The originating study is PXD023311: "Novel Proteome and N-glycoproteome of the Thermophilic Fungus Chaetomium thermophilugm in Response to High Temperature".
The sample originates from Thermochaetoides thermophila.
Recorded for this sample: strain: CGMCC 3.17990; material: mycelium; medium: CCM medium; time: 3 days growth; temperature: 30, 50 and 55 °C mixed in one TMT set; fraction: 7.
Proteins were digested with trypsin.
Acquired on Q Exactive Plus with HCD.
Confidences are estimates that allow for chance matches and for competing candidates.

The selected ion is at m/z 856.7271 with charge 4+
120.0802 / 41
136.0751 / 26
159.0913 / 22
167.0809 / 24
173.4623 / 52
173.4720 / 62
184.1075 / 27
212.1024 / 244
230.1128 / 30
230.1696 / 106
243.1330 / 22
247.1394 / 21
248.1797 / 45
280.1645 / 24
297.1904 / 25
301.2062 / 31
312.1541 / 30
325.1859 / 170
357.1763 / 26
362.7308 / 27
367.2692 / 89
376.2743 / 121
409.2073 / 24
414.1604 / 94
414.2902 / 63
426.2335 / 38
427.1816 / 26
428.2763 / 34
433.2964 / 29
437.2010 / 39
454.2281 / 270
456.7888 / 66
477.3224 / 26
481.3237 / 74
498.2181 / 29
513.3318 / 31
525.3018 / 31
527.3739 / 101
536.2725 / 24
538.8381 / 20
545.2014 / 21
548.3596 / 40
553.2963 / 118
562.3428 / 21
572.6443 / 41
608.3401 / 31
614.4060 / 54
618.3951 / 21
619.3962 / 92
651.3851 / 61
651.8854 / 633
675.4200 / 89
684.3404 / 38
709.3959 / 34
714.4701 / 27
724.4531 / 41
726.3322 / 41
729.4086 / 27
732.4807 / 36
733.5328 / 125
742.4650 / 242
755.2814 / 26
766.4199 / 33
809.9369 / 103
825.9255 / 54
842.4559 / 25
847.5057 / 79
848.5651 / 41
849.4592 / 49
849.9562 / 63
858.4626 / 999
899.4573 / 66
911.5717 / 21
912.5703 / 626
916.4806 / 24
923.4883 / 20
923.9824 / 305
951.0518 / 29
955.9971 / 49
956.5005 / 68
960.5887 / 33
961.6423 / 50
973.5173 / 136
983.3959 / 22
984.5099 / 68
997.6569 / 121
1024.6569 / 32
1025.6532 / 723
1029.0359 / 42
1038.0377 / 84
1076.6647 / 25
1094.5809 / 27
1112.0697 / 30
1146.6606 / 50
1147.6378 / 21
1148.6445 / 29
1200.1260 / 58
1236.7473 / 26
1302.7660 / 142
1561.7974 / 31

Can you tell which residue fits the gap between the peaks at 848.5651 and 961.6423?
A difference of 113.0772 is observed; it matches leucine or isoleucine (L/I), residue mass 113.0841.

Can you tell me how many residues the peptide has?
25 residues.

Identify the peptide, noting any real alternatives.
(tmt)-ALLSQLGLPNLEVMPSNDPEDIDK(tmt)K(tmt) - 0.99

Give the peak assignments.
int PN-CO = 184.1075, int PN = 212.1024, tag ion = 230.1696, int LE = 243.1330, b1 = 301.2062, int LPN = 325.1859, int NLE = 357.1763, y2^2 = 367.2692, y1 = 376.2743, int PSND = 414.1604, b2 = 414.2902, int PNLE = 454.2281, y4^2 = 481.3237, b3 = 527.3739, y5^2 = 538.8381, int PNLEV = 553.2963, y11^3 = 572.6443, b4 = 614.4060, y7^2 = 651.8854, int PNLEVM = 684.3404, y8^2 = 709.3959, a5 = 714.4701, b5-H2O = 724.4531, y2 = 733.5328, b5 = 742.4650, y9^2 = 766.4199, y10^2 = 809.9369, y3 = 848.5651, y11-H2O^2 = 849.4592, y11-NH3^2 = 849.9562, y11^2 = 858.4626, b7 = 912.5703, y12^2 = 923.9824, y4 = 961.6423, y13^2 = 973.5173, a8 = 997.6569, b8 = 1025.6532, y14-H2O^2 = 1029.0359, y14^2 = 1038.0377, y5 = 1076.6647, y15^2 = 1094.5809, y17^2 = 1200.1260, b10 = 1236.7473, y7 = 1302.7660

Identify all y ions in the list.
y1, y2, y3, y4, y5, y7, y8, y9, y10, y11, y12, y13, y14, y15 and y17.

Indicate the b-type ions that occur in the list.
b1, b2, b3, b4, b5, b7, b8 and b10.